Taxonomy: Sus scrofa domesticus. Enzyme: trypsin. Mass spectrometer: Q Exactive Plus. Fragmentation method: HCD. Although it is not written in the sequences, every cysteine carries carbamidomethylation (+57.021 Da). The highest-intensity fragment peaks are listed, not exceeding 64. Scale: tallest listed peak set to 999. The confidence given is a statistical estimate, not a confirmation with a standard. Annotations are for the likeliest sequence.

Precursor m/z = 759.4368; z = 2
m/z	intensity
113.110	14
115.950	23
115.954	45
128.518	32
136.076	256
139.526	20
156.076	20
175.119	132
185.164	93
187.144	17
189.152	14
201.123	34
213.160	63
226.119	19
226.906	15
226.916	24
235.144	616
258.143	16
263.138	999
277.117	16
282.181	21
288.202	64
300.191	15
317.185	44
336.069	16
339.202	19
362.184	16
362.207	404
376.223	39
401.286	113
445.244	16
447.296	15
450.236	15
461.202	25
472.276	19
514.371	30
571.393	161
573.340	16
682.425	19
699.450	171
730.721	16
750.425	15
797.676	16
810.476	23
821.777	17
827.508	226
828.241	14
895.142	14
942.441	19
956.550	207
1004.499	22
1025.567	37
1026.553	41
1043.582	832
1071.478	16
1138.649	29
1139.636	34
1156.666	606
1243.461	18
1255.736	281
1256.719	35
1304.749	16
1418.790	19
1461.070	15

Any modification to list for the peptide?
No, none.

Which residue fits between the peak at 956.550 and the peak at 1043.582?
Observed 87.032, residue mass 87.032, matched to serine (S).

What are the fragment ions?
| m/z | ion |
|---|---|
| 175.119 | y1 |
| 288.202 | y2 |
| 401.286 | y3 |
| 514.371 | y4 |
| 571.393 | y5 |
| 699.450 | y6 |
| 827.508 | y7 |
| 956.550 | y8 |
| 1043.582 | y9 |
| 1156.666 | y10 |
| 1255.736 | y11 |
| 1418.790 | y12 |
| 263.138 | b2 |
| 362.207 | b3 |
| 1004.499 | b9 |
| 682.425 | y6-NH3 |
| 810.476 | y7-NH3 |
| 1025.567 | y9-H2O |
| 1026.553 | y9-NH3 |
| 1138.649 | y10-H2O |
| 1139.636 | y10-NH3 |
| 235.144 | a2 |
| 750.425 | p-H2O++ |
| 185.164 | int VL-CO |
| 201.123 | int LS |
| 213.160 | int VL |
| 282.181 | int VLS-H2O |
| 300.191 | int VLS |
| 376.223 | int YVL |
| 136.076 | immonium Y |

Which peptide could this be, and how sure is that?
VYVLSEQQGLLLR
Confidence: firm
Other candidates: none

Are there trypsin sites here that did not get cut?
Zero missed sites.